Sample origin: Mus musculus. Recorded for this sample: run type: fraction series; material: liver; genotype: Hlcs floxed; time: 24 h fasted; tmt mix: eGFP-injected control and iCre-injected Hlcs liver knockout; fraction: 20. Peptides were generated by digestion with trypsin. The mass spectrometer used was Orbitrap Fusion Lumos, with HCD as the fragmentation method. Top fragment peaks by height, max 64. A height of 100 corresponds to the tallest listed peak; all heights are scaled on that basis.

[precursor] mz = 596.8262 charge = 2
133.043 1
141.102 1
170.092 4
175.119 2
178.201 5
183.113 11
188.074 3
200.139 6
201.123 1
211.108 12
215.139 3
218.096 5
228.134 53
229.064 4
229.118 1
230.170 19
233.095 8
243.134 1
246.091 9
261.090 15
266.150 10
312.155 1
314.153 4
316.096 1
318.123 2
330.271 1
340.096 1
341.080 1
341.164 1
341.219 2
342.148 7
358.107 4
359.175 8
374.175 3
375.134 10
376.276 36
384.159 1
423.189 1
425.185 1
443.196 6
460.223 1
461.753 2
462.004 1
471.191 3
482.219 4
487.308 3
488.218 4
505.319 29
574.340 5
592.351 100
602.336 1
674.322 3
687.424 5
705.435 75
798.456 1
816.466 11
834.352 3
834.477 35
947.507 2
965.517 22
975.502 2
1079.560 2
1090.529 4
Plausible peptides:
1) LNMELSEK[TMT6plex]: 99%
Chemical formula: C48[13C]4H90N11[15N]O17S; Theoretical neutral mass: 1191.6372 Da; Precursor error: +0.5 ppm; Measured neutral mass: 1191.638 Da; Residues whose order the peaks leave open: none
Ion assignments:
592.351  y3
705.435  y4
228.134  b2
376.276  y1
834.477  y5
505.319  y2
965.517  y6
230.170  intact tag
261.090  internal ME
211.108  b2-17
183.113  internal LS-18
816.466  y5-18
375.134  internal NME
246.091  internal NM
233.095  internal ME-28
359.175  b3
342.148  b3-17
200.139  a2
687.424  y4-18
574.340  y3-18
218.096  internal NM-28
488.218  b4
487.308  y2-18
215.139  internal EL-28
374.175  internal MEL
471.191  b4-17
947.507  y6-18
1079.560  y7
460.223  a4
341.164  b3-18
201.123  internal LS
243.134  internal EL